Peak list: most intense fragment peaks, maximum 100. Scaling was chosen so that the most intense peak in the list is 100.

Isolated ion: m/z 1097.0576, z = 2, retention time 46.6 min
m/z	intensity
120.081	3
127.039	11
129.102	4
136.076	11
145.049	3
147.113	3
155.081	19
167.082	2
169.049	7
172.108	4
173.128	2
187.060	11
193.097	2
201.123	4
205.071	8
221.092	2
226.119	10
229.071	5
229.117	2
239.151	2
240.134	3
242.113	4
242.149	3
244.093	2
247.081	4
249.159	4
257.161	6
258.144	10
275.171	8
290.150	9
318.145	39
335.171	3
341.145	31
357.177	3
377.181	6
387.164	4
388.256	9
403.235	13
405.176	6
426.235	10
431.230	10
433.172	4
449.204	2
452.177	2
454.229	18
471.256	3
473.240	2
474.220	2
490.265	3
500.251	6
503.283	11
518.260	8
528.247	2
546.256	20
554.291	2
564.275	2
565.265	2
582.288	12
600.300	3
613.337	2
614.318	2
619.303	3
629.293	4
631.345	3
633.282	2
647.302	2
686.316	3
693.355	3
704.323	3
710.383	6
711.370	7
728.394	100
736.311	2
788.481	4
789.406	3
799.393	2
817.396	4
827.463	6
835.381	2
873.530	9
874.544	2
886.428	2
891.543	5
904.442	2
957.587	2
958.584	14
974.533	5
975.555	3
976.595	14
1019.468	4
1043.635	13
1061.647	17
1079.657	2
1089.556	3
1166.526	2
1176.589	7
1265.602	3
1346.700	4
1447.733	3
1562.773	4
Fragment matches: 120.081 -> imm F; 129.102 -> y1-H2O+; 136.076 -> imm Y; 147.113 -> y1+; 173.128 -> a2+; 201.123 -> b2+; 242.113 -> int(SPG); 257.161 -> y2-H2O+; 258.144 -> y2-NH3+; 275.171 -> y2+; 318.145 -> int(PGY); 341.145 -> int(PQD); 357.177 -> int(QDI); 388.256 -> y3+; 405.176 -> int(SPGY); 431.230 -> int(PGYI); 449.204 -> int(GYID); 454.229 -> int(PQDI); 490.265 -> a5+; 500.251 -> b5-H2O+; 503.283 -> y4+; 518.260 -> b5+; 546.256 -> int(PGYID); 582.288 -> int(PQDIQ); 613.337 -> b6-H2O+; 614.318 -> y5-NH3+; 631.345 -> b6+; 647.302 -> int(PGYIDT); 710.383 -> y6-H2O+; 711.370 -> y6-NH3+; 728.394 -> y6+; 827.463 -> y7+; 886.428 -> b9-H2O+; 904.442 -> b9+; 974.533 -> y8+; 1089.556 -> y9+; 1176.589 -> y10+; 1346.700 -> y12+; 1447.733 -> y13+; 1562.773 -> b15+
Peptide: ISPGYIDTGLSDFVPQDIQK
Confidence: 0.99
Modifications: none
Calculated monoisotopic mass: 2192.1001 Da
Explained intensity: 57%
Bond coverage: 16 of 19
Precursor neutral mass: 2192.101 Da
Residues whose order the peaks leave open: I1-S2, P3-Y5

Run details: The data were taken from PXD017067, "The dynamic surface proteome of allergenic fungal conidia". Sample details: organism: Alternaria alternata; material: resting conidia. For digestion, trypsin was used. These spectra were measured on Q Exactive.